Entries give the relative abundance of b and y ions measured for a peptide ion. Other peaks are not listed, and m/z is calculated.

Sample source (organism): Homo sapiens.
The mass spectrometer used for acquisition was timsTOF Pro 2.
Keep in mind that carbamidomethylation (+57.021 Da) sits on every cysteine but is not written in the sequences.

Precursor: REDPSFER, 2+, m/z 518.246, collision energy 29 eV
[304.162,88] "y2"|[401.178,43] "b3"|[585.263,30] "b5"|[635.315,100] "y5"|[732.331,36] "b6"|[750.342,49] "y6"|[861.374,53] "b7"|[879.384,45] "y7"

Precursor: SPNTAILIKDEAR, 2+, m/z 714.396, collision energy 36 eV
[375.199,41] "y3"|[400.183,48] "b4"|[471.220,83] "b5"|[490.226,31] "y4"|[584.304,32] "b6"|[618.321,23] "y5"|[697.388,35] "b7"|[731.405,51] "y6"|[810.472,7] "b8"|[844.489,49] "y7"|
[938.567,27] "b9"|[957.573,100] "y8"|[1028.610,21] "y9"|[1053.594,16] "b10"|[1129.658,32] "y10"|[1182.636,15] "b11"|[1243.700,11] "y11"

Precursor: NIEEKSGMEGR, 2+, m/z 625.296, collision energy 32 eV
[232.140,85] "y2"|[361.183,56] "y3"|[486.219,93] "b4"|[549.245,84] "y5"|[614.314,60] "b5"|[636.277,79] "y6"|[701.346,87] "b6"|[764.372,100] "y7"|[893.415,16] "y8"|[1018.451,63] "b9"|
[1022.457,62] "y9"

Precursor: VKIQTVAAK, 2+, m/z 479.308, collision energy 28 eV
[218.150,8] "y2"|[228.171,8] "b2"|[289.187,14] "y3"|[341.255,9] "b3"|[388.255,11] "y4"|[469.313,11] "b4"|[489.303,25] "y5"|[570.361,20] "b5"|[617.362,60] "y6"|[730.446,100] "y7"|
[740.466,8] "b7"|[811.504,7] "b8"|[858.541,14] "y8"

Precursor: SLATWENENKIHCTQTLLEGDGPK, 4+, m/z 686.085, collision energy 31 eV
[201.123,4] "b2"|[272.160,14] "b3"|[301.187,27] "y3"|[358.185,15] "y7++"|[373.208,15] "b4"|[414.727,25] "y8++"|[465.251,9] "y9++"|[473.235,31] "y5"|[602.278,52] "y6"|[659.819,17] "y12++"|
[688.330,13] "b6"|[715.362,100] "y7"|[728.348,5] "y13++"|[784.891,12] "y14++"|[802.373,2] "b7"|[828.446,31] "y8"|[848.938,13] "y15++"|[906.920,10] "b15++"|[929.494,39] "y9"|[957.444,17] "b16++"|
[970.481,14] "y17++"|[1013.986,11] "b17++"|[1027.502,11] "y18++"|[1057.552,4] "y10"|[1070.528,10] "b18++"|[1092.024,10] "y19++"|[1158.600,5] "y11"|[1185.063,24] "y20++"|[1318.631,8] "y12"

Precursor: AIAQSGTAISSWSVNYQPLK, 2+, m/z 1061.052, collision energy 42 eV
[357.250,68] "y3"|[471.256,65] "b5"|[485.308,80] "y4"|[528.278,82] "b6"|[629.325,65] "b7"|[700.362,96] "b8"|[762.414,65] "y6"|[813.446,51] "b9"|[900.479,28] "b10"|[948.515,30] "y8"|
[987.511,82] "b11"|[1134.594,55] "y9"|[1173.590,14] "b12"|[1221.626,69] "y10"|[1308.658,100] "y11"|[1421.742,34] "y12"

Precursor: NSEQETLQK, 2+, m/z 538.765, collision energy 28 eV
[275.171,42] "y2"|[331.125,100] "b3"|[489.303,57] "y4"|[588.226,60] "b5"|[618.346,54] "y5"|[746.404,45] "y6"|[802.358,50] "b7"|[875.447,85] "y7"|[930.416,10] "b8"|[962.479,44] "y8"

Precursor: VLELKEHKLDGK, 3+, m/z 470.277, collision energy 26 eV
[477.772,45] "y8++"|[534.314,71] "y9++"|[560.340,26] "y5"|[598.835,100] "y10++"|[603.348,59] "b10++"|[655.377,86] "y11++"|[697.399,27] "y6"|[826.442,27] "y7"|[954.537,18] "y8"|[1067.621,38] "y9"

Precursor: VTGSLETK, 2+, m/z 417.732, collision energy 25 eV
[248.160,7] "y2"|[345.177,6] "b4"|[377.203,6] "y3"|[458.261,4] "b5"|[490.287,8] "y4"|[577.319,10] "y5"|[587.304,3] "b6"|[634.341,100] "y6"|[735.388,92] "y7"

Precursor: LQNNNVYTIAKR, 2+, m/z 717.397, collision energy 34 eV
[356.193,82] "b3"|[374.251,100] "y3"|[487.335,46] "y4"|[584.279,10] "b5"|[588.383,54] "y5"|[683.347,58] "b6"|[751.446,73] "y6"|[846.410,21] "b7"|[850.515,60] "y7"|[964.557,26] "y8"|
[1060.542,8] "b9"|[1078.600,35] "y9"|[1192.643,33] "y10"